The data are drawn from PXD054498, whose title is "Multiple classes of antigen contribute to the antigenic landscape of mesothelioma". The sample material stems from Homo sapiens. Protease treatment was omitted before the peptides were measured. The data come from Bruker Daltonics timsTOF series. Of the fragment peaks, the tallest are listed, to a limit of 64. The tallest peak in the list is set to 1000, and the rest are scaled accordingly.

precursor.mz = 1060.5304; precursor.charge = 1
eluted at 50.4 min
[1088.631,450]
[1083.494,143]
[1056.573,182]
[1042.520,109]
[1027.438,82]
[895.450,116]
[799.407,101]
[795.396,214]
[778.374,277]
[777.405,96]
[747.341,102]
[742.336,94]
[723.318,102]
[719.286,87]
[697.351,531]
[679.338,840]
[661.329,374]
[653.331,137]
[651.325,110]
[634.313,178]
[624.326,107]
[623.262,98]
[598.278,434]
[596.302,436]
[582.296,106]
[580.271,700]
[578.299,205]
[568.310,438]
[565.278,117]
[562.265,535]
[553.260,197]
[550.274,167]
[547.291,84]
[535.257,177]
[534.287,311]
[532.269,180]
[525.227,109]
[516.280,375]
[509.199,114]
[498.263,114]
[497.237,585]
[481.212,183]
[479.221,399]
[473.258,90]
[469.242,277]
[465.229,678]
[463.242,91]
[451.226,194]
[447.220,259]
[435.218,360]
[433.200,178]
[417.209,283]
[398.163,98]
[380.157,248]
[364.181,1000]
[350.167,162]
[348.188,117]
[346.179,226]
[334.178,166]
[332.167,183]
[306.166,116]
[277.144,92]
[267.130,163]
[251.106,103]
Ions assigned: 267.130 (y2); 334.178 (int(SFV)); 348.188 (int(FVT)); 350.167 (b3); 364.181 (y3); 380.157 (int(YSF-H2O)); 398.163 (int(YSF)); 435.218 (int(SFVT)); 447.220 (y4-H2O); 465.229 (y4); 469.242 (a4); 479.221 (b4-H2O); 497.237 (b4); 568.310 (a5); 578.299 (b5-H2O); 596.302 (b5); 679.338 (b6-H2O); 697.351 (b6); 895.450 (b8); 1042.520 (prec-H2O)
First choice: VYSFVTPTF
Match confidence: very high
Not ruled out: none found
Modifications: none; Calculated mass: 1059.5277 Da; Bond coverage: 6 of 8; Organism: Homo sapiens; Order taken from the database: V1-S3